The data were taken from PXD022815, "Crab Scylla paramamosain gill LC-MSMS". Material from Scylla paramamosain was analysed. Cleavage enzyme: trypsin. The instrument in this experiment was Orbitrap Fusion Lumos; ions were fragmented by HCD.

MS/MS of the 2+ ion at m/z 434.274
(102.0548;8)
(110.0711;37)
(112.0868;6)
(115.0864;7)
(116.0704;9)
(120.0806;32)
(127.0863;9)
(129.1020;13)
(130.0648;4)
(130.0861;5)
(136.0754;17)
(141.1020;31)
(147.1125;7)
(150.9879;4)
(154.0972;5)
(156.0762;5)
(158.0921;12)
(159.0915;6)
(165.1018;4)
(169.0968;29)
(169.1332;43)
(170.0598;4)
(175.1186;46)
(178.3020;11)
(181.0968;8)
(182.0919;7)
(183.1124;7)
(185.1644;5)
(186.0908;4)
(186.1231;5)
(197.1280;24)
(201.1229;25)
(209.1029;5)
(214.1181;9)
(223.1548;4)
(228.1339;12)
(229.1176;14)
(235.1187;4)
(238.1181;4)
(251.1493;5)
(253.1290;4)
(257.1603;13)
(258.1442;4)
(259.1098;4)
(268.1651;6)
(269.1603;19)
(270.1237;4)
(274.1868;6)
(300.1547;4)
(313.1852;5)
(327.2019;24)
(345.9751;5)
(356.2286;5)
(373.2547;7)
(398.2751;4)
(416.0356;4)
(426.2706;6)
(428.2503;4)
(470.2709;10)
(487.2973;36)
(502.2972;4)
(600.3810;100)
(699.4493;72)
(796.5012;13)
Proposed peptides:
1) APVINVVR, probability 0.99
PTMs: none; Molecular formula: C39H70N12O10; Calculated monoisotopic mass: 866.5338 Da; Bonds covered: 7 of 7; Protein's organism: Scylla paramamosain; Precursor neutral mass: 866.533 Da; Order not shown by the fragments: none
Marked peaks: 175.1186 y1, 274.1868 y2, 373.2547 y3, 487.2973 y4, 600.3810 y5, 699.4493 y6, 796.5012 y7, 169.0968 b2, 268.1651 b3, 158.0921 y1-NH3, 257.1603 y2-NH3, 356.2286 y3-NH3, 470.2709 y4-NH3, 141.1020 a2, 169.1332 PV-CO internal, 186.1231 NV-CO internal, 197.1280 PV internal, 214.1181 NV internal, 228.1339 IN internal, 313.1852 NVV internal, 327.2019 VIN internal, 426.2706 VINV internal, 112.0868 imm R-NH3